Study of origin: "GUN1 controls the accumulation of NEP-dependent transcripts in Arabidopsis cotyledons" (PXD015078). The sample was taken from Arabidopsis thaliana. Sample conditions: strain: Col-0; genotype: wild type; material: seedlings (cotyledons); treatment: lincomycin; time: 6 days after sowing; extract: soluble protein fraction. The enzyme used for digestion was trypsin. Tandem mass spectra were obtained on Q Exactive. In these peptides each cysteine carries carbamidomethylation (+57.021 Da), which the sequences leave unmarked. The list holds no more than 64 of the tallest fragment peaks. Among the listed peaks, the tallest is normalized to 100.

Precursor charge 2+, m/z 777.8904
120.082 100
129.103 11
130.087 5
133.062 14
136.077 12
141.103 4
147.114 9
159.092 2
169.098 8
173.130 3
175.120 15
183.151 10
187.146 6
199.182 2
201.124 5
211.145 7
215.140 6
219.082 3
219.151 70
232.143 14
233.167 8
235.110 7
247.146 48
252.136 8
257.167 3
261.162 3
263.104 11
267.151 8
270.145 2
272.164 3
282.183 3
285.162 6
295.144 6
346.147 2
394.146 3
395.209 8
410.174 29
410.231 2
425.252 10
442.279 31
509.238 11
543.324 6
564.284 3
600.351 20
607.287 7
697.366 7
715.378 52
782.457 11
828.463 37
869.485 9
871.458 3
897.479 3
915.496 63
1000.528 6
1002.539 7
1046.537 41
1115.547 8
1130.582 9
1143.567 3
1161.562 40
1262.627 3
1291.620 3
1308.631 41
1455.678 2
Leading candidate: VFFDMSLS(+27.99)GTPIGR [0.90]
Mods: formylation on S8
Chemical formula: C70H107N17O21S
Calculated mass: 1553.7548 Da
Precursor error: +7.3 ppm
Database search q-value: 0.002
Taxon: Arabidopsis thaliana
Neutral mass: 1553.766 Da
Residues whose order the peaks leave open: V1-F2, P11-I12
Ions assigned: 120.082 -> immonium F, 173.130 -> int. SL-CO, 175.120 -> y(1), 183.151 -> int. PI-CO, 201.124 -> int. SL, 211.145 -> int. PI, 219.082 -> int. MS, 219.151 -> a(2), 232.143 -> y(2), 235.110 -> int. FD-CO, 247.146 -> b(2), 263.104 -> int. FD, 267.151 -> int. FF-CO, 295.144 -> int. FF, 394.146 -> int. FDM, 410.174 -> int. FFD, 425.252 -> y(4)-NH3, 442.279 -> y(4), 509.238 -> b(4), 543.324 -> y(5), 600.351 -> y(6), 697.366 -> y(7)-H2O, 715.378 -> y(7), 828.463 -> y(8), 897.479 -> y(9)-H2O, 915.496 -> y(9), 1046.537 -> y(10), 1161.562 -> y(11), 1291.620 -> y(12)-NH3, 1308.631 -> y(12)